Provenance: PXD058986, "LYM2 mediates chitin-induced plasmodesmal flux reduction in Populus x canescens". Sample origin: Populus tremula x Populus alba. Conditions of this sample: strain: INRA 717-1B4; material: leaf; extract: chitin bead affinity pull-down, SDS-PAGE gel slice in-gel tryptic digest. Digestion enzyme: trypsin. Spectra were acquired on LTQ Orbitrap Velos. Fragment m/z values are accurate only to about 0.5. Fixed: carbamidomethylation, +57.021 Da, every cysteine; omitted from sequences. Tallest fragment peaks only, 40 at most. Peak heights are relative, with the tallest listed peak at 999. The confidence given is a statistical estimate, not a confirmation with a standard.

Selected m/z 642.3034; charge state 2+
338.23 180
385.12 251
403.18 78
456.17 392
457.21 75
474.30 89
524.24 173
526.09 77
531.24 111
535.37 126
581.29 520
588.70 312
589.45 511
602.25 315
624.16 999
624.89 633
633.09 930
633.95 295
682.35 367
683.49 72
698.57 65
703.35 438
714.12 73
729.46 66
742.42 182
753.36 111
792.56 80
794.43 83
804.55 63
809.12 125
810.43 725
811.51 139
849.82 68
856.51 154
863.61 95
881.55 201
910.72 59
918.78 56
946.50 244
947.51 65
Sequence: (ac)-ATSTAGATGWYR
Confidence: very strong
PTMs: acetylation on the N-terminus | Calculated monoisotopic mass: 1282.5942 Da | Matched intensity: 59% | Backbone bonds with an ion: 8 of 11
Peaks accounted for:
633.09 → prec-H2O 2+
810.43 → y7
581.29 → y4
703.35 → b8
456.17 → b5-H2O
682.35 → y5
602.25 → b7
385.12 → b4-H2O
946.50 → b10
881.55 → y8
742.42 → b9-H2O
338.23 → y2
524.24 → y3
811.51 → y7 iso1
535.37 → y10 2+
531.24 → b6
753.36 → y6
474.30 → b5
403.18 → b4
683.49 → y5 iso1
947.51 → b10 iso1